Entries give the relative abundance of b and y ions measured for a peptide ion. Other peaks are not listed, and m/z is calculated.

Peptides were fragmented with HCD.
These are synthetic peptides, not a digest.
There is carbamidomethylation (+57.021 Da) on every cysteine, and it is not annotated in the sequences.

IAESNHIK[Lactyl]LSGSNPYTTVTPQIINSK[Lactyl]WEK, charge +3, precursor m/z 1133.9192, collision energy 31
(1977.033, 1)(y_16) (1716.917, 3)(y_14) (1683.834, 2)(b_15) (1615.869, 4)(y_13) (1520.770, 1)(b_14) (1514.821, 5)(y_12) (1423.718, 39)(b_13) (1415.753, 55)(y_11) (1369.703, 1)(b_25++) (1314.705, 100)(y_10)
(1309.675, 5)(b_12) (1222.643, 1)(b_11) (1217.652, 1)(y_9) (1165.621, 6)(b_10) (1161.584, 1)(y_20++) (1089.594, 12)(y_8) (1078.589, 18)(b_9) (1043.526, 13)(b_19++) (993.002, 3)(b_18++) (989.020, 6)(y_16++)
(976.510, 15)(y_7) (965.505, 19)(b_8) (943.468, 1)(b_17++) (940.494, 1)(y_15++) (892.944, 7)(b_16++) (863.426, 24)(y_6) (858.962, 1)(y_14++) (842.420, 17)(b_15++) (765.389, 8)(b_7) (760.889, 18)(b_14++)
(749.383, 16)(y_5) (712.362, 12)(b_13++) (708.380, 16)(y_11++) (662.351, 4)(y_4) (657.856, 45)(y_10++) (655.341, 6)(b_12++) (652.305, 6)(b_6) (609.330, 1)(y_9++) (545.301, 1)(y_8++) (515.246, 2)(b_5)
(483.256, 4)(b_8++) (462.235, 11)(y_3) (432.217, 1)(y_6++) (314.171, 1)(b_3) (276.155, 5)(y_2) (185.128, 4)(b_2) (147.113, 7)(y_1)

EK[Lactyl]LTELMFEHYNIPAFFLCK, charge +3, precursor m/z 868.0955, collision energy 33
(804.374, 12)(b_12++) (443.250, 23)(b_3) (330.166, 100)(b_2) (147.113, 39)(y_1)

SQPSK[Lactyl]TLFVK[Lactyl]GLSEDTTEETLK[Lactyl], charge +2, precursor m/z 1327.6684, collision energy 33
(1840.906, 29)(y_15) (1693.838, 32)(y_14) (1594.769, 45)(y_13) (1394.653, 100)(y_12) (1337.632, 24)(y_11) (1224.548, 36)(y_10) (893.446, 20)(y_7) (216.098, 17)(b_2)

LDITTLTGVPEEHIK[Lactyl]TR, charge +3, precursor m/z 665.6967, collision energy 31
(1338.701, 10)(y_11) (1237.654, 7)(y_10) (1180.632, 3)(y_9) (1081.564, 94)(y_8) (984.511, 3)(y_7) (883.986, 1)(y_15++) (855.468, 12)(y_6) (827.444, 7)(y_14++) (776.920, 2)(y_13++) (758.429, 1)(b_7)
(726.396, 11)(y_12++) (669.854, 22)(y_11++) (619.330, 14)(y_10++) (590.820, 2)(y_9++) (589.367, 6)(y_4) (544.298, 6)(b_5) (541.285, 100)(y_8++) (492.759, 1)(y_7++) (476.283, 7)(y_3) (443.250, 9)(b_4)
(428.238, 8)(y_6++) (363.716, 3)(y_5++) (342.202, 11)(b_3) (276.167, 4)(y_2) (229.118, 35)(b_2) (175.119, 7)(y_1)

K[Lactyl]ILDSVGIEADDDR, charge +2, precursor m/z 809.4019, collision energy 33
(1417.681, 8)(y_13) (1304.596, 100)(y_12) (1191.512, 54)(y_11) (1076.485, 51)(y_10) (989.453, 23)(y_9) (890.385, 75)(y_8) (833.364, 8)(y_7) (785.440, 1)(b_7) (720.279, 21)(y_6) (629.350, 3)(b_5)
(591.237, 15)(y_5) (542.318, 8)(b_4) (520.200, 5)(y_4) (427.292, 14)(b_3) (405.173, 16)(y_3) (314.207, 41)(b_2) (290.146, 28)(y_2) (175.119, 21)(y_1)

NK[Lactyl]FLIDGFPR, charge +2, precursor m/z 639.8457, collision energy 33
(1164.641, 1)(y_9) (964.525, 100)(y_8) (817.457, 57)(y_7) (704.373, 39)(y_6) (688.403, 1)(b_5) (591.289, 26)(y_5) (582.824, 1)(y_9++) (575.319, 3)(b_4) (476.262, 56)(y_4) (462.235, 29)(b_3)
(419.240, 3)(y_3) (402.219, 1)(b_6++) (315.166, 69)(b_2) (272.172, 11)(y_2) (175.119, 4)(y_1)

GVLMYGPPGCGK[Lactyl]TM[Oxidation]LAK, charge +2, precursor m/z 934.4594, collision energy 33
(1304.634, 60)(y_12) (1053.507, 5)(y_9) (836.455, 10)(y_7) (799.872, 2)(y_14++) (652.820, 71)(y_12++) (621.307, 5)(b_6) (579.317, 12)(y_5) (564.285, 3)(b_5) (478.269, 6)(y_4) (401.222, 12)(b_4)
(331.234, 4)(y_3) (270.181, 100)(b_3) (218.150, 14)(y_2) (157.097, 15)(b_2) (147.113, 20)(y_1)

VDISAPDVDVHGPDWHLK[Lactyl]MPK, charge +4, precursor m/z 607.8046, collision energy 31
(1631.800, 1)(y_13) (1516.773, 1)(y_12) (1417.704, 8)(y_11) (1302.632, 1)(b_13) (1280.646, 15)(y_10) (1223.624, 6)(y_9) (1141.549, 1)(b_20++) (1126.571, 1)(y_8) (1051.012, 14)(y_18++) (1027.503, 1)(b_18++)
(1011.544, 8)(y_7) (1007.496, 8)(y_17++) (971.978, 42)(y_16++) (923.451, 20)(y_15++) (865.938, 17)(y_14++) (825.465, 7)(y_6) (816.404, 18)(y_13++) (802.373, 1)(b_15++) (797.404, 1)(b_8) (758.890, 16)(y_12++)
(709.356, 34)(y_11++) (688.406, 17)(y_5) (672.000, 11)(y_17+++) (648.321, 100)(y_16+++) (640.826, 23)(y_10++) (615.970, 2)(y_15+++) (612.316, 5)(y_9++) (583.309, 6)(b_6) (577.628, 6)(y_14+++) (575.322, 18)(y_4)
(544.605, 1)(y_13+++) (506.276, 37)(y_7++) (486.256, 2)(b_5) (473.240, 2)(y_11+++) (415.219, 5)(b_4) (413.236, 11)(y_6++) (375.206, 17)(y_3) (344.707, 1)(y_5++) (328.187, 9)(b_3) (244.166, 53)(y_2)
(215.103, 73)(b_2) (147.113, 11)(y_1)

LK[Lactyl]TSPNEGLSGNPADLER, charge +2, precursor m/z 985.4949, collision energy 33
(1468.703, 13)(y_14) (1128.564, 25)(y_11) (958.459, 42)(y_9) (871.427, 14)(y_8) (700.362, 28)(y_6) (417.246, 47)(y_3) (415.255, 22)(b_3) (314.207, 77)(b_2) (175.119, 100)(y_1)